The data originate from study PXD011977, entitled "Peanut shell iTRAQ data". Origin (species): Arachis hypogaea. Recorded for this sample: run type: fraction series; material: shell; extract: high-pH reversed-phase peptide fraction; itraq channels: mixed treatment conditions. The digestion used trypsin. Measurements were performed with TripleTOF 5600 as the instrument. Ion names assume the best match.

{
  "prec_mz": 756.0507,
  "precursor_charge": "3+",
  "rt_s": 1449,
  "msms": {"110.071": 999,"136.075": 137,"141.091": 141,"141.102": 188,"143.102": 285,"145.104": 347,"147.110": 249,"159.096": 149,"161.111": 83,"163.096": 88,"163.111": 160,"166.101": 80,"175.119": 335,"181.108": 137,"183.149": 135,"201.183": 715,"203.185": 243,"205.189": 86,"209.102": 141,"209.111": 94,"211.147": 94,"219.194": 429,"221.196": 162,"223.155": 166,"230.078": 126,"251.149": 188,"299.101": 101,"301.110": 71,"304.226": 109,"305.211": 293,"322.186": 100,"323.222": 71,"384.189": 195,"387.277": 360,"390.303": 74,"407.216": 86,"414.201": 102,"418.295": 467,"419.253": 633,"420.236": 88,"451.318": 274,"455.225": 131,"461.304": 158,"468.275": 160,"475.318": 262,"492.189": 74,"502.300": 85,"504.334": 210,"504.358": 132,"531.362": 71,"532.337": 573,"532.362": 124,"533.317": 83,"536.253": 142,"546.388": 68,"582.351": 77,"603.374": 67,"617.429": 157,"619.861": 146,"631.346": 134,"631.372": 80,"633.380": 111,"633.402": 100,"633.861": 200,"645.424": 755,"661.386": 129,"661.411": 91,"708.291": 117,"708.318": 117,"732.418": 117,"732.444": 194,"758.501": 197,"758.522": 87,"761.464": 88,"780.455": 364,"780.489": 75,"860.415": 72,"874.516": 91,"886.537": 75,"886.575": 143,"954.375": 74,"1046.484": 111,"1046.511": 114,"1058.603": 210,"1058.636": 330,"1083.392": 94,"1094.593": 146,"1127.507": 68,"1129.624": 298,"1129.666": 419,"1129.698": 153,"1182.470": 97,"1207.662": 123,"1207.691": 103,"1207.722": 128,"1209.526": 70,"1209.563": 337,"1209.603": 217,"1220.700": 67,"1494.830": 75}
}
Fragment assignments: 175.119 y1 +R, 536.253 y4 +EMT, 708.291 y6 +GD, 954.375 y8 +MD, 1083.392 y9 +E, 1182.470 y10 +V, 546.388 b2 +IK[iTRAQ8plex], 874.516 b5 +VDN, 1046.511 b16 2+, 305.211 tag ion
Interpretation: IK[iTRAQ8plex]VDNPIVEMDGDEMTR (more likely than not, 65%)
Neutral mass: 2265.130 Da